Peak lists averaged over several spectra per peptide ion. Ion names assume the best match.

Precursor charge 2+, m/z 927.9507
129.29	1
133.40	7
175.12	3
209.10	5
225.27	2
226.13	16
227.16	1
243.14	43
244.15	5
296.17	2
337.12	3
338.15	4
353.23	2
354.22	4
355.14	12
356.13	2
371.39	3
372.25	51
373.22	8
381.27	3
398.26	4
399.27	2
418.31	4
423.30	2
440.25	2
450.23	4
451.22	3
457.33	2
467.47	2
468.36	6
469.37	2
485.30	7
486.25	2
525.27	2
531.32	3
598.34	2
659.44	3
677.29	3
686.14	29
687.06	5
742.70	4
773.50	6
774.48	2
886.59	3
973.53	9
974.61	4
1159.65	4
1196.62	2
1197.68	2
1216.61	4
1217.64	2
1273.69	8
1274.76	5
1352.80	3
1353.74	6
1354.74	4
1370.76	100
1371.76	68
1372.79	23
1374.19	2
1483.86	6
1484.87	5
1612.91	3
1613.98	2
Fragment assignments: 1370.76: y13; 1371.76: y13 M+1; 372.25: b3; 243.14: b2; 686.14: y13++; 226.13: b2-NH3; 355.14: b3-NH3; 973.53: y8; 373.22: b3 M+1; 1273.69: y12; 485.30: b4; 773.50: y6; 1353.74: y13-NH3; 468.36: b4-NH3; 1483.86: y14; 1484.87: y14 M+1; 1274.76: y12 M+1; 974.61: y8 M+1; 1216.61: y11; 1354.74: y13-NH3 M+1; 354.22: b3-H2O; 1159.65: y10; 418.31: y3; 531.32: y4; 1352.80: y13-H2O; 1612.91: y15; 175.12: y1; 659.44: y5; 886.59: y7; 356.13: b3-NH3 M+1; 1217.64: y11 M+1; 774.48: y6 M+1; 1613.98: y15 M+1; 486.25: b4 M+1; 469.37: b4-NH3 M+1; 225.27: b2-H2O; 457.33: a4; 1196.62: b12; 1197.68: b12 M+1
Putative IDs:
  NQELPGGGESLNQLNER [secure]
Calculated monoisotopic mass: 1853.8868 Da | Intensity explained: 83%

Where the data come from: Taxonomy: Zea mays. The method of fragmentation was HCD. MS2 resolution: low (0.5 m/z tolerance).